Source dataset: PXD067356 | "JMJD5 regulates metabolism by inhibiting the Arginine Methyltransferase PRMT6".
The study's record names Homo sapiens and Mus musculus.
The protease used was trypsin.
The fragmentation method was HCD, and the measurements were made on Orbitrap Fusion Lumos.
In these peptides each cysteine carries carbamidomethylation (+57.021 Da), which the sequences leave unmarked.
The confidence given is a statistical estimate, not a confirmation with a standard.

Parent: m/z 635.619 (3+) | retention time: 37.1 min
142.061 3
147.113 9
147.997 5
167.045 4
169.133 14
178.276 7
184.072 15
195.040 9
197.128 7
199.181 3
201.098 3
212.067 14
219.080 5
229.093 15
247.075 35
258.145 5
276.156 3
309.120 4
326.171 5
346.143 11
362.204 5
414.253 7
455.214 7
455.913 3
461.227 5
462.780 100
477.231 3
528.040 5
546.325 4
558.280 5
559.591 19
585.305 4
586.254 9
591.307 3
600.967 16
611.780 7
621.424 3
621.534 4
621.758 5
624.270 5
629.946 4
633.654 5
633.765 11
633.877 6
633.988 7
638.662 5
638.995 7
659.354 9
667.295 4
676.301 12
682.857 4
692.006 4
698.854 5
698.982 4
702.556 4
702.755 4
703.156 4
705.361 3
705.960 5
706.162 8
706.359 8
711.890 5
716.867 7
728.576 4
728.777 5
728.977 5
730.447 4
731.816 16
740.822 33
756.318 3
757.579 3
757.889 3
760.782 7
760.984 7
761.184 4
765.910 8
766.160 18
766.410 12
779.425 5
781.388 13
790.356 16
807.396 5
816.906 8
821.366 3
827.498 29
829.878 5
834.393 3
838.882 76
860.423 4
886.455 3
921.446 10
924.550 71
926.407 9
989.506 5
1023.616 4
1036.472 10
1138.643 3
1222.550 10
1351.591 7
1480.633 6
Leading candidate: NNPVEEWDSEMRAAEK (prob. 99%)
Monoisotopic mass: 1903.8370 Da; Bonds covered: 9 of 15; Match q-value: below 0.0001; From protein: Outer kinetochore KNL1 complex subunit KNL1 (KNL1, Q8NG31); Position in protein: 2068-2083; Organism: Homo sapiens; Precursor neutral mass: 1903.835 Da; Order not shown by the fragments: S9-A14
Annotation:
mz,ion
147.11,y1
201.10,a2
212.07,b2-NH3
229.09,b2
258.15,y2-H2O
276.16,y2
309.12,b3-NH3
326.17,int PVE
455.21,int PVEE
461.23,y8++
559.59,y14+++
611.78,y10++
629.95,parent-NH3+++
667.30,y11-H2O++
676.30,y11++
731.82,y12-H2O++
740.82,y12++
756.32,int PVEEWD
790.36,y13++
829.88,y14-H2O++
838.88,y14++
921.45,y8
1036.47,y9
1222.55,y10
1351.59,y11
1480.63,y12